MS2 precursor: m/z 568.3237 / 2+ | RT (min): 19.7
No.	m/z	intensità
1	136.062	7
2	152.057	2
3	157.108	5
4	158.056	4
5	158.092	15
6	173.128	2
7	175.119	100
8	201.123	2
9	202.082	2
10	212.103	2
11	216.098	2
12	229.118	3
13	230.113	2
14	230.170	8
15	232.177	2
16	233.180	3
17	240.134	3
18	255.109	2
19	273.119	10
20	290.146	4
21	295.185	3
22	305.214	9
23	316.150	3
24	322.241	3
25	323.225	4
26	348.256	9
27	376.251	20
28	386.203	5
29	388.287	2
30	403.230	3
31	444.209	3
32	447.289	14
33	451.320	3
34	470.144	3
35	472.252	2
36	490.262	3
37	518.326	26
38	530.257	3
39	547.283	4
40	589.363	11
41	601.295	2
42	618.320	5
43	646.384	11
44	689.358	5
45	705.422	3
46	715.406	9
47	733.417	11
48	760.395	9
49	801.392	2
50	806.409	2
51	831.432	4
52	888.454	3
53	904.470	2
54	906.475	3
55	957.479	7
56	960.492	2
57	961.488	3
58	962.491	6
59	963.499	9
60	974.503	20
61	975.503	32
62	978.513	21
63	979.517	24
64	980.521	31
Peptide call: [TMTpro]-AAAAGSLDR
How sure: 99%
Competing matches: nothing close
Modified residues: a TMTpro tag on the N-terminus
Matched intensity: 58%
Backbone bonds with an ion: 8 of 8
Species: Mus musculus
Measured neutral mass: 1134.633 Da
Assignments: {"157.108": "y1-H2O", "158.092": "y1-NH3", "173.128": "internal-SL-CO", "175.119": "y1", "201.123": "internal-SL", "216.098": "internal-AGS", "229.118": "internal-LD", "273.119": "y2-NH3", "290.146": "y2", "305.214": "intact tag", "316.150": "internal-SLD", "348.256": "a1", "376.251": "b1", "386.203": "y3-NH3", "403.230": "y3", "447.289": "b2", "472.252": "y4-H2O", "490.262": "y4", "518.326": "b3", "530.257": "y5-NH3", "547.283": "y5", "589.363": "b4", "601.295": "y6-NH3", "618.320": "y6", "646.384": "b5", "689.358": "y7", "705.422": "a6", "715.406": "b6-H2O", "733.417": "b6", "760.395": "y8"}

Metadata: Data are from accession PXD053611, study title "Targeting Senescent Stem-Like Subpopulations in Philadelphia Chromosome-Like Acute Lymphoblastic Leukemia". The material is from Mus musculus. Digestion enzyme: trypsin. MS instrument: Q Exactive HF | fragmentation: HCD.